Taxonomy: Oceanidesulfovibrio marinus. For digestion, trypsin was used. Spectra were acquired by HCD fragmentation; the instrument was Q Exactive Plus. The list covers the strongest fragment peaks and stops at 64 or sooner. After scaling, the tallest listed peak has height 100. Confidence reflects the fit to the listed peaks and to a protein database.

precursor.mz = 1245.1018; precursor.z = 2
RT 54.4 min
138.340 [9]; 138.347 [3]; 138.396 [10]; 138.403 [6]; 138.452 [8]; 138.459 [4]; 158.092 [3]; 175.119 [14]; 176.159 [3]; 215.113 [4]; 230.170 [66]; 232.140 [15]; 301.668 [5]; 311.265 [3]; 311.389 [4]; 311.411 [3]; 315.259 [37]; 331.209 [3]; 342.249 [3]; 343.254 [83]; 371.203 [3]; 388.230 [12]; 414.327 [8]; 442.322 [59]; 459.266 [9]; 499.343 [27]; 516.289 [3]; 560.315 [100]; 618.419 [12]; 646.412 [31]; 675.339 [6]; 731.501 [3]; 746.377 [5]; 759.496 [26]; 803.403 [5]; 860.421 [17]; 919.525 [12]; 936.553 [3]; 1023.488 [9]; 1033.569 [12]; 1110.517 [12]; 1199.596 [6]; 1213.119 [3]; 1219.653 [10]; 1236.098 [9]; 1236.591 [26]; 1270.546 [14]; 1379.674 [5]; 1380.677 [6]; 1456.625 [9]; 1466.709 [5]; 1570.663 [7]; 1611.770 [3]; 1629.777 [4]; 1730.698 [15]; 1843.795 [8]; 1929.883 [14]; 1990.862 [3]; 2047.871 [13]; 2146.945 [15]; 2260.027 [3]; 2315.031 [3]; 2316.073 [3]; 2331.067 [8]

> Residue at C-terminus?
Arginine (R)

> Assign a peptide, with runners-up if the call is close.
[TMT6plex]-IVGFLC[Carbamidomethyl]NWC[Carbamidomethyl]SYGGADTAGVGR
Est. probability: 0.99

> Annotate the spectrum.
{"y1-NH3": 158.09, "y1": 175.12, "y2-NH3": 215.11, "tag ion": 230.17, "y2": 232.14, "a1": 315.26, "y3": 331.21, "b1": 343.25, "y4-NH3": 371.20, "y4": 388.23, "a2": 414.33, "b2": 442.32, "y5": 459.27, "b3": 499.34, "y6": 560.32, "a4": 618.42, "b4": 646.41, "y7": 675.34, "a5": 731.50, "y8": 746.38, "b5": 759.50, "y9": 803.40, "y10": 860.42, "b6": 919.53, "y11": 1023.49, "b7": 1033.57, "y12": 1110.52, "b8": 1219.65, "p-H2O(2+)": 1236.10, "p-NH3(2+)": 1236.59, "y13": 1270.55, "b9": 1379.67, "b9+i": 1380.68, "y14": 1456.63, "b10": 1466.71, "y15": 1570.66, "b11-H2O": 1611.77, "b11": 1629.78, "y16": 1730.70, "y17": 1843.80, "b15": 1929.88, "y18": 1990.86, "y19": 2047.87, "y20": 2146.95}

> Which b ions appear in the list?
b1, b2, b3, b4, b5, b6, b7, b8, b9, b10, b11 and b15.